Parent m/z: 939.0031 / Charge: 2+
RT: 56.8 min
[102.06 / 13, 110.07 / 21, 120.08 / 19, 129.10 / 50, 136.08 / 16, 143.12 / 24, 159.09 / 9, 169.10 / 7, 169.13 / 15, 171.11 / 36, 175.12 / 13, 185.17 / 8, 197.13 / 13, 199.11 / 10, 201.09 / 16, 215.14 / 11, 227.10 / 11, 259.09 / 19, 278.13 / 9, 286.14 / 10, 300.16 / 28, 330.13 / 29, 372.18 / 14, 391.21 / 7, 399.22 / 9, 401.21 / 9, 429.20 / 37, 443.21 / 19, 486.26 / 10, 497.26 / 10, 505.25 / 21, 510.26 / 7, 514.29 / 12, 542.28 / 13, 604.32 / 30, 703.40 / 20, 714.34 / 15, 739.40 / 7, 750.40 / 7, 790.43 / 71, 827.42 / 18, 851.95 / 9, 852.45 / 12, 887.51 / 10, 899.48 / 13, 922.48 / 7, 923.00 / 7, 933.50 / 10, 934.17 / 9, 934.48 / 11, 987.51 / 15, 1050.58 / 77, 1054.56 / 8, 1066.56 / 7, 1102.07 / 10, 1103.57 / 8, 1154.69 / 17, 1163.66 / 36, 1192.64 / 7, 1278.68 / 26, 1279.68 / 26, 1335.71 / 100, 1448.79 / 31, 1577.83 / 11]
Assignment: VAEELGDLLFSVVNLCR - highly likely, 90%
Calculated mass: 1875.9764 Da; Precursor error: +8.1 ppm; Matched intensity: 69%; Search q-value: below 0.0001; Source protein: MazG family protein (Amuc_0571, B2UPD1); Organism: Akkermansia muciniphila
Explained peaks: {"175.12": "y1", "278.13": "y2", "391.21": "y3", "505.25": "y4", "604.32": "y5", "703.40": "y6", "790.43": "y7", "1050.58": "y9", "1163.66": "y10", "1278.68": "y11", "1335.71": "y12", "1448.79": "y13", "1577.83": "y14", "171.11": "b2", "300.16": "b3", "429.20": "b4", "542.28": "b5", "714.34": "b7", "827.42": "b8", "922.48": "b9-H2O", "143.12": "a2", "401.21": "a4", "514.29": "a5", "201.09": "internal AE", "259.09": "internal EE", "286.14": "internal LGD", "330.13": "internal AEE", "372.18": "internal EEL", "399.22": "internal LGDL", "443.21": "internal AEEL", "102.06": "imm(E)", "120.08": "imm(F)", "1279.68": "y11 13C"}

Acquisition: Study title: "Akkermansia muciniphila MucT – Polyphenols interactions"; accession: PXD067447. Sample origin: Akkermansia muciniphila ATCC BAA-835. Conditions of this sample: strain: MucT (ATCC BAA-835); material: cells; medium: basal medium; treatment: vehicle control; time: 21 h. The digestion used trypsin. The mass spectrometer used was Orbitrap Exploris 480, with HCD as the fragmentation method.